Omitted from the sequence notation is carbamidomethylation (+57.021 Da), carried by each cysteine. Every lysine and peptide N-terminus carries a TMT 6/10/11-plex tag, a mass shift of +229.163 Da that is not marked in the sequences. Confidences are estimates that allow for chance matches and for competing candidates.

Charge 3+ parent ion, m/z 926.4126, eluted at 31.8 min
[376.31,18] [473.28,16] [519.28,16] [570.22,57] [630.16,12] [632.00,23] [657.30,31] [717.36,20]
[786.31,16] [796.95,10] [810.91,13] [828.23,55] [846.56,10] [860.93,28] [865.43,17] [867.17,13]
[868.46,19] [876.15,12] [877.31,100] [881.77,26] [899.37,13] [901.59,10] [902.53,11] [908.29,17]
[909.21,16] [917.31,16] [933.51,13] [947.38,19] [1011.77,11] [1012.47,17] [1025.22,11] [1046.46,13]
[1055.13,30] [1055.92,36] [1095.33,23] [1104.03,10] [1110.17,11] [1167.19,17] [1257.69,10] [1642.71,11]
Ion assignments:
ion	m/z
y1	376.31
y2	473.28
y8(2+)	519.28
y3	570.22
b4	630.16
y4	657.30
b5	717.36
y5	786.31
y13(2+)	846.56
b16(2+)	899.37
y17-H3PO4(2+)	933.51
b18-H3PO4(2+)	947.38
b19-H3PO4(2+)	1011.77
b20-H3PO4(2+)	1055.92
b20-H2O(2+)	1095.33
b21-H3PO4(2+)	1104.03
b15-H3PO4	1642.71
Plausible peptides:
1. AEAESPGGASES[+79.9663]DQDGGHESPPK (0.75)
2. AEAESPGGAS[+79.9663]ESDQDGGHESPPK (0.20)
Neutral mass: 2776.216 Da

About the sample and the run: The sample material stems from Homo sapiens. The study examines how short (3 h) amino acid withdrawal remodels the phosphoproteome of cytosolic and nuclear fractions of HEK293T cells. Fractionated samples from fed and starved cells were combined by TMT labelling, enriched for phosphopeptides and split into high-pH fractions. The sample: strain: HEK293T; material: cells; extract: phosphopeptide enrichment (Fe-NTA); fraction: 1. The digest was prepared with trypsin. Tandem mass spectra were obtained on Orbitrap Fusion Lumos by means of CID fragmentation. Fragments were measured at unit resolution, so match them within 0.5 m/z.